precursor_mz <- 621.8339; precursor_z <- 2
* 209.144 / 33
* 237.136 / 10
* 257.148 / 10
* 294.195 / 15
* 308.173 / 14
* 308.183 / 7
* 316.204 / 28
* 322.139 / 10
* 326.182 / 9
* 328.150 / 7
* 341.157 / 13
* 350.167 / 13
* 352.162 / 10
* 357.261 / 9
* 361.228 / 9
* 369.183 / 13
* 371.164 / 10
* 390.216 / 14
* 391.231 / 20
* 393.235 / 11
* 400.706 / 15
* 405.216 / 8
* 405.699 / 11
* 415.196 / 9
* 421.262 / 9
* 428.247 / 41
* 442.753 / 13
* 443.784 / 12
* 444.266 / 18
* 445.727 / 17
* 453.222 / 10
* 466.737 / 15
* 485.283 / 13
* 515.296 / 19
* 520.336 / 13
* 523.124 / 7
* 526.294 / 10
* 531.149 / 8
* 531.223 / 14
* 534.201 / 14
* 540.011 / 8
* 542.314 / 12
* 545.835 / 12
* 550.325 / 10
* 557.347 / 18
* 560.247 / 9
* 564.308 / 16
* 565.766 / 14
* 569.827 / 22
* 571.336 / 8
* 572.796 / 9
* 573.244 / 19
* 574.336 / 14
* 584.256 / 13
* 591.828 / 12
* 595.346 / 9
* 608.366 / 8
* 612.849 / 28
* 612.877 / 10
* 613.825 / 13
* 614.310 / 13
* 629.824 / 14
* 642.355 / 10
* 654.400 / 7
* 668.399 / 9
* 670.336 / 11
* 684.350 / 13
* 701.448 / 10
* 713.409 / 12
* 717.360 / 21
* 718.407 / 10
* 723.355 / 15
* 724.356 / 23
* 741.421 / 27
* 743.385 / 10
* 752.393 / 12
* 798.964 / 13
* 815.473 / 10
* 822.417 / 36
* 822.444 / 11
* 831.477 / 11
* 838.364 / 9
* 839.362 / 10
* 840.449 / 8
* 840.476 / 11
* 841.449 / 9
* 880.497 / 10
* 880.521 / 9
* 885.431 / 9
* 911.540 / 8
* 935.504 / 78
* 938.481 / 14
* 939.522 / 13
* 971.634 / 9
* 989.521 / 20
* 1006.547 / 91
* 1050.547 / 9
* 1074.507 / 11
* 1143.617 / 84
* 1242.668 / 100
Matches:
* VHALVDAFSQR [99%]
PTMs: none
Molecular formula: C55H87N17O16
Calculated mass: 1241.6517 Da
Share of listed intensity explained: 32%
Bond coverage: 6 of 10
Order taken from the database: D6-F8, S9-R11
Assignments: a2 = 209.144; b2 = 237.136; b3 = 308.173; y3 = 390.216; b4 = 421.262; b5 = 520.336; y6 = 723.355; y7 = 822.417; y8 = 935.504; y9-NH3 = 989.521; y9 = 1006.547; b10-H2O = 1050.547; y10 = 1143.617; p = 1242.668

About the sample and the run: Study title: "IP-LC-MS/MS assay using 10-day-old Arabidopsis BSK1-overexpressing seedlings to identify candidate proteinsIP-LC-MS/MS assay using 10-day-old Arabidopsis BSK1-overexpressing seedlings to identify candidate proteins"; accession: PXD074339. The sample was taken from Arabidopsis thaliana. Sample details: material: seedlings; time: 10 days; extract: anti-GFP immunoprecipitation. Proteins were subjected to digestion with trypsin. Instrument and fragmentation method: timsTOF Pro, CID.